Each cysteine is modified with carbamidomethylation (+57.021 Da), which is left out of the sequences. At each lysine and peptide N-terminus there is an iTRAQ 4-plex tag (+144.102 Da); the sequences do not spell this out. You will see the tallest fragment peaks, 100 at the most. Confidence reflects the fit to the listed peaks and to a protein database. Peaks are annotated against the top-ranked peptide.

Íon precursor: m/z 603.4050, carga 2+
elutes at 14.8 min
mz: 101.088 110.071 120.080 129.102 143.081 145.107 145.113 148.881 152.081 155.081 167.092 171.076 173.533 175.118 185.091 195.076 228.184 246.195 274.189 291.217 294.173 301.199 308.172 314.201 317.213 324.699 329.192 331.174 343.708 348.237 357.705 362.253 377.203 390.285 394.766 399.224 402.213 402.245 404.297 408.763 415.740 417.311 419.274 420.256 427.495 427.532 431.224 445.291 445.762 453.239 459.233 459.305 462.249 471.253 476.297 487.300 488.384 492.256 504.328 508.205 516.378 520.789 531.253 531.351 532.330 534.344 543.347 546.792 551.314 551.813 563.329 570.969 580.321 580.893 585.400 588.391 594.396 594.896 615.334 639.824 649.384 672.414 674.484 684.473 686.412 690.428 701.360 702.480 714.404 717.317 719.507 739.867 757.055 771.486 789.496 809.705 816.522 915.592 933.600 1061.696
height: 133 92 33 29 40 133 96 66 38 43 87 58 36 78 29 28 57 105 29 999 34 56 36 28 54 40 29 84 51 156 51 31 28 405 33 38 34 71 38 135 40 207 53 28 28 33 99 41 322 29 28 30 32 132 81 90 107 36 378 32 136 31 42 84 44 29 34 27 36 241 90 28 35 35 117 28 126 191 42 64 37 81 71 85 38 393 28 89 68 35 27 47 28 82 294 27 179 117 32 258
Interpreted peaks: 291.22: y(1)+ +K, 390.29: y(2)+ +V, 504.33: y(3)+ +N, 690.43: y(5)+ +SV, 789.50: y(6)+ +V, 417.31: b(1)+ +K, 516.38: b(2)+ +V, 702.48: b(4)+ +SV, 816.52: b(5)+ +N, 408.76: b(5)++, 915.59: b(6)+ +V, 274.19: y(1)-NH3+, 487.30: y(3)-NH3+, 672.41: y(5)-H2O+, 771.49: y(6)-H2O+, 585.40: b(3)-H2O+, 684.47: b(4)-H2O+, 488.38: a(2)+, 674.48: a(4)+, 594.40: precursor-H2O++, 594.90: precursor-NH3++
Proposed peptide: KVSVNVK
Estimated confidence: very likely
Other contenders: none
Molecular formula: C46[13C]9H100N13[15N]3O13 | Matched intensity: 48% | Protein: Caveolae-associated protein 1 (CAVIN1, Q6NZI2) | Position in protein: 116-122 | Residues whose order the peaks leave open: S3-V4

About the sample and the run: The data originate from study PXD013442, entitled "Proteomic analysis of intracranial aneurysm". The sample was taken from Homo sapiens. Recorded for this sample: material: brain vessel tissue; groups in itraq mix: control and three intracranial aneurysm subgroups (pooled). Protein cleavage by trypsin. Fragmentation: HCD; instrument: LTQ Orbitrap.